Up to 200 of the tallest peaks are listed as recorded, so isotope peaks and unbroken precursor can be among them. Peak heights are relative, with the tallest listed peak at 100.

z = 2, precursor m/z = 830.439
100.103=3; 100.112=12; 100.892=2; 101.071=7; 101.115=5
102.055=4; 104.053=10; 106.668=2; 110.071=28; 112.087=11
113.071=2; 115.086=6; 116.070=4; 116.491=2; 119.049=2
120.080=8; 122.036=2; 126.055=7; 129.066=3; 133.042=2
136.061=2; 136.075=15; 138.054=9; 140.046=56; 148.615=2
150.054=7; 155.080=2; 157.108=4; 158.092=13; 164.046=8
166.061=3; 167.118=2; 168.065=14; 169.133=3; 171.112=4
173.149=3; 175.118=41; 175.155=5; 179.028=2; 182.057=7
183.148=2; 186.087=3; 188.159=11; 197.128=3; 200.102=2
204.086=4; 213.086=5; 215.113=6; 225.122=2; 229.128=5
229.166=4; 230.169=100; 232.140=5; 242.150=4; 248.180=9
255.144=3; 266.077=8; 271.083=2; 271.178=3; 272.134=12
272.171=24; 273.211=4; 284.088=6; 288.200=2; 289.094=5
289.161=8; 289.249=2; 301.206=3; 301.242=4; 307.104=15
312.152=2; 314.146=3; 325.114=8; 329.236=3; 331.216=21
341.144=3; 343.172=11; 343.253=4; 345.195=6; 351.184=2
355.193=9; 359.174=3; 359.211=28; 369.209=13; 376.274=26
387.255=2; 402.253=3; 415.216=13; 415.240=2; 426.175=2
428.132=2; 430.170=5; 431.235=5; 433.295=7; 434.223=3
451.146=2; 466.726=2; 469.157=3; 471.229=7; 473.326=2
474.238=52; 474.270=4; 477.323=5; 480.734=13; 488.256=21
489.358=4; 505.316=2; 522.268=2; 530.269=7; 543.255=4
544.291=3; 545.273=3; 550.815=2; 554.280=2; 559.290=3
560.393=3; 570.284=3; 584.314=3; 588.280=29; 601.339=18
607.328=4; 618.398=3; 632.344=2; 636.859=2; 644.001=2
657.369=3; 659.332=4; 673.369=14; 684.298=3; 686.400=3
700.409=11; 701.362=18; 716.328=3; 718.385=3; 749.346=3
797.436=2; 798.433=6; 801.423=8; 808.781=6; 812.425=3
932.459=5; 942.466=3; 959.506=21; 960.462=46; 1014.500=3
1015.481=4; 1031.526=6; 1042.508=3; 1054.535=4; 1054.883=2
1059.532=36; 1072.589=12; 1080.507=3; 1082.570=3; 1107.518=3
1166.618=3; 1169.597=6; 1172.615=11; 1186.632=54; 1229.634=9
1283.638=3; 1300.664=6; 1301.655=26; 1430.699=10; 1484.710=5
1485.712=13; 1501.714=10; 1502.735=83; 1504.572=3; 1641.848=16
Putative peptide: (+229.16)-EDNLQMVIGAAGGR
Posterior probability: 99%
Molecular formula: C66[13C]4H119N20[15N]O23S
Calculated monoisotopic mass: 1658.8613 Da
Matched intensity: 48%
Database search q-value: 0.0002
Source protein: Gamma-glutamyltransferase (NEMVEDRAFT_v1g100407, A7S179)
Location: 453-466
Protein's organism: Nematostella vectensis
Neutral mass: 1658.863 Da
Marked peaks:
101.071  Q immonium
102.055  E immonium
104.053  M immonium
112.087  R-NH3 immonium
129.066  int GA
157.108  y1-H2O
158.092  y1-NH3
171.112  int IG
175.118  y1
186.087  int AGG
200.102  int GAA
215.113  y2-NH3
230.169  tag ion
232.140  y2
242.150  int LQ
272.134  y3-NH3
289.161  y3
331.216  a1
343.172  y4-NH3
359.174  int QMV
359.211  b1
431.235  y5
471.229  y6-NH3
474.238  b2
488.256  y6
584.314  y7-NH3
588.280  b3
601.339  y7
673.369  a4
700.409  y8
701.362  b4
959.506  y10
960.462  b6
1042.508  b7-NH3
1059.532  b7
1072.589  y11
1169.597  y12-NH3
1172.615  b8
1186.632  y12
1229.634  b9
1283.638  b10-NH3
1300.664  b10
1301.655  y13

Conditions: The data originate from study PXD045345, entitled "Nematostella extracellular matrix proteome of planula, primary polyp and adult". The sample was obtained from Nematostella vectensis. Conditions of this sample: material: decellularized mesoglea (extracellular matrix). The protease here was trypsin. Data were collected on Q Exactive.